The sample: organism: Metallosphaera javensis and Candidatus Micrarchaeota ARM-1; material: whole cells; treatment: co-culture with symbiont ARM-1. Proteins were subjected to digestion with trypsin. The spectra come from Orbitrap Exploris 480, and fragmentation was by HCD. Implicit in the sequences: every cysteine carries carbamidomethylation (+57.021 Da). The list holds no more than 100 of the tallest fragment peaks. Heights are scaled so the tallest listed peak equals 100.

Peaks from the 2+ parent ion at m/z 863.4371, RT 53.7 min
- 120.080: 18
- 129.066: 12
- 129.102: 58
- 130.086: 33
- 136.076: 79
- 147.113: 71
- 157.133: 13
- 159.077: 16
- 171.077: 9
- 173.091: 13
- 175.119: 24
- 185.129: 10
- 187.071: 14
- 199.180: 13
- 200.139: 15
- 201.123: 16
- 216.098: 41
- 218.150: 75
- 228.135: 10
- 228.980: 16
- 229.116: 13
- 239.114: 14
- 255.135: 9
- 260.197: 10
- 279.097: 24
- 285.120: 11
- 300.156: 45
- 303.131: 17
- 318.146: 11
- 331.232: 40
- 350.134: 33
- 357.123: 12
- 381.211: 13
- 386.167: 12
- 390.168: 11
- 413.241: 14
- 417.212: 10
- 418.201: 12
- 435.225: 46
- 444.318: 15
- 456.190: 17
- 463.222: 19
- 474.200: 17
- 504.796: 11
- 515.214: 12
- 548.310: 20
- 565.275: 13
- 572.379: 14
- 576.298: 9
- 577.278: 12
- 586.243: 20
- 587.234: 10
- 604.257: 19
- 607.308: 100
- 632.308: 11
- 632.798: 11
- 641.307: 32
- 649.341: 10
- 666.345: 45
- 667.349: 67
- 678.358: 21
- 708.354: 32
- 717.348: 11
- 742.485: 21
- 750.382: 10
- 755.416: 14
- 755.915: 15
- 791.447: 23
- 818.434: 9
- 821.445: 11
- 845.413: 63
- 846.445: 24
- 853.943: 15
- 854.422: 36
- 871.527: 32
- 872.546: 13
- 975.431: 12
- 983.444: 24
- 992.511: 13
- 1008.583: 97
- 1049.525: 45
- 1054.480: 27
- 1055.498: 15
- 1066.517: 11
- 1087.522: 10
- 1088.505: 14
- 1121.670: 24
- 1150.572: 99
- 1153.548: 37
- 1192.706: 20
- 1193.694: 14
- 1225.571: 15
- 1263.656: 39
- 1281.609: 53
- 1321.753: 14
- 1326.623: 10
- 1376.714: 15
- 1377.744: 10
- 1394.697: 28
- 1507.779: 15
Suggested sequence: YN(deam)ALITGGNITPEYAK [98%]
Mods: deamidation on N2
Molecular formula: C78H120N18O26
Monoisotopic mass: 1724.8621 Da
Error: -1.4 ppm
Bond coverage: 12 of 15
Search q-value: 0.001
Labelled peaks: y5 (607.308), y11 (1150.572), Y immonium (136.076), y2 (218.150), y1 (147.113), y1-H2O (129.102), a4 (435.225), y10 (1049.525), N(deam)AL internal (300.156), TGG internal (216.098), y12 (1263.656), b3 (350.134), y1-NH3 (130.086), y6 (708.354), b2 (279.097), a5 (548.310), b4 (463.222), y2-NH3 (201.123), y2-H2O (200.139), N(deam)ALI internal (413.241), y9 (992.511), y3 (381.211), b7-NH3 (717.348), y7 (821.445), PEY internal (390.168), b5 (576.298)